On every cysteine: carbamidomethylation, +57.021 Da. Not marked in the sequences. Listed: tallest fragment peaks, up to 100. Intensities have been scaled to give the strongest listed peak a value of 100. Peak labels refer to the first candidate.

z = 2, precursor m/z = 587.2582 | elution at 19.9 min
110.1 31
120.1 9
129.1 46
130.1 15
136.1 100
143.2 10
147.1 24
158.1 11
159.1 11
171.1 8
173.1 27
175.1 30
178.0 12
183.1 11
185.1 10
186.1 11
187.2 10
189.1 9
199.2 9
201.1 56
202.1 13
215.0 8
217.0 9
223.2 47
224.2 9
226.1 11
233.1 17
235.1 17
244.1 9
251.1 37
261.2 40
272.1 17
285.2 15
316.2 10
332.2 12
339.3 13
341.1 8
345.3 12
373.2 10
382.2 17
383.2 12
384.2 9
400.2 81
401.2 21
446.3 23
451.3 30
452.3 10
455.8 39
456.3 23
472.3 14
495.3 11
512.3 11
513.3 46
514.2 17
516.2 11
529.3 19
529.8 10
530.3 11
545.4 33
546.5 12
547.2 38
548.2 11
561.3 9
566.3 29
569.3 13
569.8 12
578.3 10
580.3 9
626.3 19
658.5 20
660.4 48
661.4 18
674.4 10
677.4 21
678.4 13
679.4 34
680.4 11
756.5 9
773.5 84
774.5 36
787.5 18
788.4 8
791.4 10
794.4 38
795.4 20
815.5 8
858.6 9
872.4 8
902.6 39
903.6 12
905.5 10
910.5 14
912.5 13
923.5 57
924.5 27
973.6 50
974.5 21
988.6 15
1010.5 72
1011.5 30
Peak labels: 175.1 is y1 +R, 451.3 is y3 +FE, 566.3 is y4 +D, 679.4 is y5 +L, 794.4 is y6 +D, 923.5 is y7 +E, 1010.5 is y8 +S, 251.1 is b2 +YS, 495.3 is b4 +ED, 905.5 is y7-H2O, 233.1 is b2-H2O, 223.2 is a2, 578.3 is prec-H2O++, 120.1 is F immonium, 452.3 is y3 13C, 680.4 is y5 13C, 795.4 is y6 13C, 924.5 is y7 13C, 1011.5 is y8 13C
ID: YSEDLDFER
Certainty: 99%
Competing matches: none found
PTMs: none
Elemental formula: C51H72N12O20
Calculated monoisotopic mass: 1172.4986 Da
Explained intensity: 25%
Cleavages seen: 7 of 8
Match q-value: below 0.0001

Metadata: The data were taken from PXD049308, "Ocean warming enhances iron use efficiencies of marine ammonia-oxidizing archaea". Species of origin: Nitrosopumilus maritimus SCM1. Mid-exponential cells; proteins extracted by modified bead-beating method, trypsin digested; LC-MS/MS on Dionex nanoLC coupled to Thermo Orbitrap Fusion. Sample details: strain: SCM1; material: whole cells; medium: trace metal clean medium with 1 mM ammonia. The digesting enzyme was trypsin. Instrument = Orbitrap Fusion. Fragment tolerance: 0.5 m/z.